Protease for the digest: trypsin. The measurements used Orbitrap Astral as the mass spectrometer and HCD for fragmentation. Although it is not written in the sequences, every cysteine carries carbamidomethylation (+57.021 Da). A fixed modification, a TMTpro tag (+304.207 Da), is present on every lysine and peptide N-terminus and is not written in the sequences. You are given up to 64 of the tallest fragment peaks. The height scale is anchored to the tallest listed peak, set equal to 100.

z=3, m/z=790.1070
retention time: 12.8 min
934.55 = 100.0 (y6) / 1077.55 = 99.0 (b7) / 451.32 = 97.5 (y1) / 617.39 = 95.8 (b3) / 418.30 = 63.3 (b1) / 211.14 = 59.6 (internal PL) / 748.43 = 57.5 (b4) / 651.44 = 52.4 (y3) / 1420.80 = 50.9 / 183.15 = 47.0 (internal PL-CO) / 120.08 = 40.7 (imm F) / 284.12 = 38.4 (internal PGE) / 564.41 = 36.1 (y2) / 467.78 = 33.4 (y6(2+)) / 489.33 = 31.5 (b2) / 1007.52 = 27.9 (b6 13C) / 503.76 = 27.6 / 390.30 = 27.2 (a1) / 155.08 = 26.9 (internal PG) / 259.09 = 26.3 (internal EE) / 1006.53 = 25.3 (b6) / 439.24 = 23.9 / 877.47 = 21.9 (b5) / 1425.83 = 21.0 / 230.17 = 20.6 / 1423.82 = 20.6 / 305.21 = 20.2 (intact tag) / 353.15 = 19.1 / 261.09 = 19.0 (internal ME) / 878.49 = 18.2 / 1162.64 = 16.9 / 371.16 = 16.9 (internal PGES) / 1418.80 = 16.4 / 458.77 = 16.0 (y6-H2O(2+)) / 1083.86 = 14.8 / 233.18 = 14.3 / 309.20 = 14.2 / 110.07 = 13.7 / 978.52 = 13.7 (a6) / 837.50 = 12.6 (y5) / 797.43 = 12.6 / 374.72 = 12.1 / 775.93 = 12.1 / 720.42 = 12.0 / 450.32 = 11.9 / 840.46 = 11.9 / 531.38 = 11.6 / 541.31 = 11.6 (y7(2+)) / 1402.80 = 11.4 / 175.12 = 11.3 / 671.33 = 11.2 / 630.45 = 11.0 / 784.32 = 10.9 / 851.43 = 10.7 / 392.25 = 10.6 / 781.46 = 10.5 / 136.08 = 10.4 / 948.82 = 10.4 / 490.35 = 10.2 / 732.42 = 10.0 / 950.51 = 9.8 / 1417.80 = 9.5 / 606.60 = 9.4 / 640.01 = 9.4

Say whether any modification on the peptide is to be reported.
No modification to report.

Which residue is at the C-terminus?
Lysine, K.

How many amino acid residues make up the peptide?
The peptide is 16 residues long.

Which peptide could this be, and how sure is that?
LAQMEEAPLFPGESIK [0.99]

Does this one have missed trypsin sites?
Count: 0.